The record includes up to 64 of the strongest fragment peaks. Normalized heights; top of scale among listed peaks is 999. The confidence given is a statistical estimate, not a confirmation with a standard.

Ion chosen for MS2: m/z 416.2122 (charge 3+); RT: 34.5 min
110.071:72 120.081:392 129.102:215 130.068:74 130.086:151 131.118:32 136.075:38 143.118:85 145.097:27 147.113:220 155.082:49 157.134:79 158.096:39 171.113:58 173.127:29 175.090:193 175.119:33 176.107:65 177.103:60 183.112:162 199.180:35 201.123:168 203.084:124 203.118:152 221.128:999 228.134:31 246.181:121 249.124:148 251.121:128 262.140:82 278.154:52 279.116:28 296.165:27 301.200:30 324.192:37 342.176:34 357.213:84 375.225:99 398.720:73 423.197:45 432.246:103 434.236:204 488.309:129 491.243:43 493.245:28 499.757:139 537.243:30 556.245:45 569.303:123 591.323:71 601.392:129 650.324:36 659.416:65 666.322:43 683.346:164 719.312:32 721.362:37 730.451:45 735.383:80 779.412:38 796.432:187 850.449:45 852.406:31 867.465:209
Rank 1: TFMALNHGLDK
Estimated confidence: very strong, 99%
Molecular formula: C55H87N15O16S
Calculated monoisotopic mass: 1245.6176 Da
Precursor mass error: -2.3 ppm
Source protein: Stromal interaction molecule 1 (Stim1, P70302)
Location: 582-592
Precursor neutral mass: 1245.615 Da
Stretches of unproven order: T1-F2
Labelled peaks:
y1 147.113
y2 262.140
y3 375.225
y4 432.246
y5 569.303
y6 683.346
y6^2 342.176
y7 796.432
y7^2 398.720
y8 867.465
y8^2 434.236
y9^2 499.757
b2 249.124
b9^2 493.245
y1-H2O 129.102
y1-NH3 130.086
y3-H2O 357.213
y6-NH3 666.322
y7-NH3 779.412
y8-NH3 850.449
y9-NH3^2 491.243
a2 221.128
int. GL-CO 143.118
int. GL 171.113
int. MA-CO 175.090
int. MA 203.084
int. LN 228.134
int. FM-CO 251.121
int. FM 279.116
int. HGLD 423.197
imm H 110.071
imm F 120.081

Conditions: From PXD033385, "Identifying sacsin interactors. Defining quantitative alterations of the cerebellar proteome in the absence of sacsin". Species in the dataset: Homo sapiens and Mus musculus. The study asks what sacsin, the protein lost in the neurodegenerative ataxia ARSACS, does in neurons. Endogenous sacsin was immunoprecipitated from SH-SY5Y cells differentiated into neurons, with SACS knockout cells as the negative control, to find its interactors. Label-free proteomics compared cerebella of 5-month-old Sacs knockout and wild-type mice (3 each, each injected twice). Sample details: strain: C57BL/6; material: cerebellum; genotype: wild type; extract: whole tissue lysate (8 M urea); method: Orbitrap Exploris 480. Cleaved with trypsin. The peptide ions were fragmented by HCD.